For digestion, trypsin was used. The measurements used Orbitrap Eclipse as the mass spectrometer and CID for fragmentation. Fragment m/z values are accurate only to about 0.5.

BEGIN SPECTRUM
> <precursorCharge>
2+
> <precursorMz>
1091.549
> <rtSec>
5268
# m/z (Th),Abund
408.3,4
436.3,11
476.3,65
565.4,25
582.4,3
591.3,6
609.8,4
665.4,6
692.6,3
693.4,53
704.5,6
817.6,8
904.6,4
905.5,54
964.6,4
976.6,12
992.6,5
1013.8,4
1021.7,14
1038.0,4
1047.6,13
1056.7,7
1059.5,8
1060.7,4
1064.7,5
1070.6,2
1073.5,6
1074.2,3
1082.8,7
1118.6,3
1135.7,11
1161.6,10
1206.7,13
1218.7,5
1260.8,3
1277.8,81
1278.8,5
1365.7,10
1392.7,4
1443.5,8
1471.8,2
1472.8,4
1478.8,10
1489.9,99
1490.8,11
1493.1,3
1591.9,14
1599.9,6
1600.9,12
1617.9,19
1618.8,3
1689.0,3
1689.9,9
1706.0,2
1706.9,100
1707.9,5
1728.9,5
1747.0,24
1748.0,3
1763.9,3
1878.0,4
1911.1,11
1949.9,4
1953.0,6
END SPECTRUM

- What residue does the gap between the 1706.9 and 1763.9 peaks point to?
  Observed 57.0, residue mass 57.0, matched to glycine (G).

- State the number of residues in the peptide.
  Residue count: 17.

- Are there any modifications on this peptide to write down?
  Yes: a TMTpro tag on the N-terminus.

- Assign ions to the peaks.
  476.3	y4+
591.3	y5+ +D
817.6	y7+ +LL
964.6	y8+ +F
1021.7	y9+ +G
1135.7	y10+ +N
1747.0	y16+
436.3	b1+ +(tmtpro)-M
1047.6	b7+
1161.6	b8+ +N
1218.7	b9+ +G
1365.7	b10+ +F
1478.8	b11+ +L
1591.9	b12+ +L
1706.9	b13+ +D
1763.9	b14+ +G
1911.1	b15+ +F
1118.6	y10-NH3+
1728.9	y16-H2O+
1689.0	b13-H2O+
1689.9	b13-NH3+
408.3	a1+
1082.8	prec-H2O++
1707.9	b13+ iso1
1748.0	y16+ iso1

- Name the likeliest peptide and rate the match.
  (tmtpro)-MAQPDAENGFLLDGFPR, strong, 95% / (tmtpro)-MAQPDEANGFLLDGFPR, very weak, 5%